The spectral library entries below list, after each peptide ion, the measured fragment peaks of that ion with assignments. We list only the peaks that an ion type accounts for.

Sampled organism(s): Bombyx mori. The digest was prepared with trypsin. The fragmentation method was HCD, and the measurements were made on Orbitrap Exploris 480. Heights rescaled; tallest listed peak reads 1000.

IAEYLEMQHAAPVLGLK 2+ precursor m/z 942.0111
```text
mass = 157.134 I = 340 label = a2
mass = 169.134 I = 160 label = int(PV-CO)
mass = 185.129 I = 720 label = b2
mass = 197.129 I = 119 label = int(PV)
mass = 201.088 I = 135 label = int(AE)
mass = 243.135 I = 103 label = int(LE)
mass = 249.160 I = 153 label = int(YL-CO)
mass = 260.197 I = 257 label = y2
mass = 265.119 I = 142 label = int(EY-CO)
mass = 277.155 I = 157 label = int(YL)
mass = 293.113 I = 174 label = int(EY)
mass = 314.172 I = 782 label = b3
mass = 317.219 I = 668 label = y3
mass = 364.151 I = 293 label = int(AEY)
mass = 367.235 I = 92 label = int(PVLG)
mass = 406.199 I = 188 label = int(EYL)
mass = 430.303 I = 478 label = y4
mass = 449.241 I = 282 label = a4
mass = 477.236 I = 448 label = b4
mass = 590.326 I = 113 label = b5
mass = 626.425 I = 1000 label = y6
mass = 647.359 I = 108 label = y12^2
mass = 697.463 I = 545 label = y7
mass = 703.894 I = 128 label = y13^2
mass = 719.365 I = 206 label = b6
mass = 768.503 I = 505 label = y8
mass = 785.425 I = 188 label = y14^2
mass = 849.947 I = 104 label = y15^2
mass = 885.472 I = 134 label = y16^2
mass = 905.561 I = 695 label = y9
mass = 933.489 I = 113 label = p-NH3^2
mass = 978.470 I = 118 label = b8
mass = 1016.597 I = 209 label = y10-NH3
mass = 1033.628 I = 251 label = y10
mass = 1115.521 I = 174 label = b9
mass = 1164.662 I = 438 label = y11
mass = 1186.565 I = 283 label = b10
mass = 1257.599 I = 610 label = b11
mass = 1275.674 I = 150 label = y12-H2O
mass = 1293.701 I = 538 label = y12
mass = 1406.786 I = 284 label = y13
mass = 1453.705 I = 143 label = b13
mass = 1569.844 I = 114 label = y14
mass = 1623.831 I = 95 label = b15
```
Est. probability: 99%